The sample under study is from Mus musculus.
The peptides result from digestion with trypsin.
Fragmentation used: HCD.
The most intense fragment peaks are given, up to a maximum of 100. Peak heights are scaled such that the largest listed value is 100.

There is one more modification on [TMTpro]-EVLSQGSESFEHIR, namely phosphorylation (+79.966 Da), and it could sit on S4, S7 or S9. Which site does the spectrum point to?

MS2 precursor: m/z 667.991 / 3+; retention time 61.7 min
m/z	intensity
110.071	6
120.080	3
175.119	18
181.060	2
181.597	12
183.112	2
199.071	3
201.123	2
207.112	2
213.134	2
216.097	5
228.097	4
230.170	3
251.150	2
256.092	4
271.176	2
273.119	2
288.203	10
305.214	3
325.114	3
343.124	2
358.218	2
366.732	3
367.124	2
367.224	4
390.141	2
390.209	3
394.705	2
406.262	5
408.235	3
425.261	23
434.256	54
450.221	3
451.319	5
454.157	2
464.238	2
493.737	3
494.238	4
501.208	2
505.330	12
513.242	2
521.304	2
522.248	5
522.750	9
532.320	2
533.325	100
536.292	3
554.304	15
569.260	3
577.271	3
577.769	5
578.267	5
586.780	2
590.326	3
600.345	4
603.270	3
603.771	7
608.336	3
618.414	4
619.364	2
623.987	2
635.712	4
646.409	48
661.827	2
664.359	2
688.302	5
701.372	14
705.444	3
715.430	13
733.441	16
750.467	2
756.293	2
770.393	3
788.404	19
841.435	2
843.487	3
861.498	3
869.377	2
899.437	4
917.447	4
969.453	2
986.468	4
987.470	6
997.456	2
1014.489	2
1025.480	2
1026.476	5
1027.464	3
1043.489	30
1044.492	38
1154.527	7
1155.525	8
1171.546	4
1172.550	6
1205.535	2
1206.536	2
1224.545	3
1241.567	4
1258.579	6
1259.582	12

The peptide is [TMTpro]-EVLSQGS[Phospho]ESFEHIR; the site is S7. The assignment to S7 agrees with y6++ at 394.705, y6+ at 788.404 and y7+ at 917.447, while the assignment to S9 does not. The observation of b4+ at 733.441 and b5+ at 861.498 is consistent with S7 and inconsistent with S4.

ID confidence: 99%
Marked peaks:
* 175.119 = y1+
* 288.203 = y2+
* 425.261 = y3+
* 213.134 = y3++
* 554.304 = y4+
* 701.372 = y5+
* 788.404 = y6+
* 394.705 = y6++
* 917.447 = y7+
* 434.256 = b1+
* 533.325 = b2+
* 646.409 = b3+
* 733.441 = b4+
* 861.498 = b5+
* 271.176 = y2-NH3+
* 408.235 = y3-NH3+
* 536.292 = y4-H2O+
* 770.393 = y6-H2O+
* 899.437 = y7-H2O+
* 450.221 = y7-H2O++
* 986.468 = y8-H3PO4+
* 493.737 = y8-H3PO4++
* 1043.489 = y9-H3PO4+
* 522.248 = y9-H3PO4++
* 1171.546 = y10-H3PO4+
* 1258.579 = y11-H3PO4+
* 715.430 = b4-H2O+
* 843.487 = b5-H2O+
* 406.262 = a1+
* 505.330 = a2+
* 618.414 = a3+
* 705.444 = a4+
* 183.112 = internal LS-H2O
* 201.123 = internal LS
* 216.097 = internal SQ
* 251.150 = internal HI
* 273.119 = internal SQG
* 501.208 = internal SFEH
* 110.071 = imm(H)
* 120.080 = imm(F)
* 305.214 = whole tag
* 494.238 = y8-H3PO4++ isotope
* 1044.492 = y9-H3PO4+ isotope